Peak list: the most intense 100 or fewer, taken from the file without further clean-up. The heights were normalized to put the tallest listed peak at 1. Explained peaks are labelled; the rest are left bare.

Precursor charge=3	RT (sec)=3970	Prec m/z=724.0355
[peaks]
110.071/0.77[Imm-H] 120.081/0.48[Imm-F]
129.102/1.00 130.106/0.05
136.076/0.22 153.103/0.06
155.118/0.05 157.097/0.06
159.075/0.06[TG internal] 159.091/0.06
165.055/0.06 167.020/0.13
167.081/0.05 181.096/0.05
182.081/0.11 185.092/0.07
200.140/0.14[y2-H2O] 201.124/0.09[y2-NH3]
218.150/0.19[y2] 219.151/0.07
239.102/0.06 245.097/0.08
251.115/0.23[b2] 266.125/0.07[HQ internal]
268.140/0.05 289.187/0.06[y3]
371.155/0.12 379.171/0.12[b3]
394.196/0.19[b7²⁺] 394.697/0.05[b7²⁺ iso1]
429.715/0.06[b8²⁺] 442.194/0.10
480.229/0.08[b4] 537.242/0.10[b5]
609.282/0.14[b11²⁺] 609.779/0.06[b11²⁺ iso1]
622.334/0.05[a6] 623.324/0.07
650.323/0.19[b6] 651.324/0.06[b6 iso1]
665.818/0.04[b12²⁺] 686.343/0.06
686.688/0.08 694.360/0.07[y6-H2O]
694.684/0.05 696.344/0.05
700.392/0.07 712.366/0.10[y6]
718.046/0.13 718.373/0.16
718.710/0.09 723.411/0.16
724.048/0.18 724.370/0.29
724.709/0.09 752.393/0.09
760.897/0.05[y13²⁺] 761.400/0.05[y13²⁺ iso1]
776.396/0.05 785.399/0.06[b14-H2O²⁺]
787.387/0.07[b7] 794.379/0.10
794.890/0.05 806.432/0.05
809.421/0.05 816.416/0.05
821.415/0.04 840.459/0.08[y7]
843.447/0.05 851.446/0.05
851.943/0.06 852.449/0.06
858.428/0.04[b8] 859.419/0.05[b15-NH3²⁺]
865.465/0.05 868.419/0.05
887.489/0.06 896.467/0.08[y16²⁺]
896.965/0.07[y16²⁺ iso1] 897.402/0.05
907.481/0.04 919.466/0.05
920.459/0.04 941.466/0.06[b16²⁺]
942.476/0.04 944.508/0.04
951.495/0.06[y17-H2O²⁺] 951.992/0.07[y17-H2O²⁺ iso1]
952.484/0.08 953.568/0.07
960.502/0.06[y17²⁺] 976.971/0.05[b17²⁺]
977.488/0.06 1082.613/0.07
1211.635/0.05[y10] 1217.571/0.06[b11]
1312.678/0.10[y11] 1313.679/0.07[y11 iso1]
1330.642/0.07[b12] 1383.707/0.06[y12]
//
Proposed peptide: (ac)-AHQTGIHATEELKEFFAKA
Match confidence: confident, 99%
Alternative assignments: -
Formula: C98H148N26O30 | Calculated monoisotopic mass: 2169.0855 Da | Precursor mass error: -0.4 ppm | Matched intensity: 47% | Bond coverage: 13 of 18 | Protein's organism: Homo sapiens | Precursor neutral mass: 2169.085 Da | Order not fixed by the main ion series: A1-H2, E14-F16, K18-A19

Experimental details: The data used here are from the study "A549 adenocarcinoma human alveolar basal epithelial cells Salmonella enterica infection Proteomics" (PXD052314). The study's record names Escherichia coli and Homo sapiens. Conditions of this sample: strain: A549; material: cells. Undigested sample; no protease applied. Which instrument and fragmentation? Orbitrap Exploris 480 and HCD.